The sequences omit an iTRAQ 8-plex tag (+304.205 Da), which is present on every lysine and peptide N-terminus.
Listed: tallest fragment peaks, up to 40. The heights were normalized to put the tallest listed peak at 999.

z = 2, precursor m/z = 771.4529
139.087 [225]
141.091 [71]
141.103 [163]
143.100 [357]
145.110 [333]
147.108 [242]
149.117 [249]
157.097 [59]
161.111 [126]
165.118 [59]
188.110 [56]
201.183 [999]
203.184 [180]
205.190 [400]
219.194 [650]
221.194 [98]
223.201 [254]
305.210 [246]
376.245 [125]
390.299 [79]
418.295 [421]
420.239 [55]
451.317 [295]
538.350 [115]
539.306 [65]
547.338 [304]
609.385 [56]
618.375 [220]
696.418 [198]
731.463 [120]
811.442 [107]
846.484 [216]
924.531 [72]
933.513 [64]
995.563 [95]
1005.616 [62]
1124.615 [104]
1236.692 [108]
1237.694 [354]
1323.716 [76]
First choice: LEALDSASK
Assignment confidence: 99%
Precursor error: -0.6 ppm
Share of listed intensity explained: 34%
Bond coverage: 8 of 8
Residues the ladder does not order: none
Explained peaks: 305.210 is cleaved tag, 390.299 is a1, 418.295 is b1, 451.317 is y1, 538.350 is y2, 547.338 is b2, 609.385 is y3, 618.375 is b3, 696.418 is y4, 731.463 is b4, 811.442 is y5, 846.484 is b5, 924.531 is y6, 933.513 is b6, 995.563 is y7, 1124.615 is y8

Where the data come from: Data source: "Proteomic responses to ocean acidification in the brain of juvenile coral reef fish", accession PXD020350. The biological material was derived from Acanthochromis polyacanthus. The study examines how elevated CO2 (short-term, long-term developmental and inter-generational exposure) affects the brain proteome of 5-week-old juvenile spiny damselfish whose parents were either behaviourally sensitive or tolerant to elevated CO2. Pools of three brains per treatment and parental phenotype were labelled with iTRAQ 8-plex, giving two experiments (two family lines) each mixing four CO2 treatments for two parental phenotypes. Conditions of this sample: material: whole brain; time: juvenile, 5 weeks old; extract: protein, tryptic peptides, SCX fractionated; mixed channels: control and elevated CO2 (short-term, long-term, inter-generational) for sensitive and tolerant parental phenotypes. The digestion used trypsin. Instrument used: Q Exactive HF.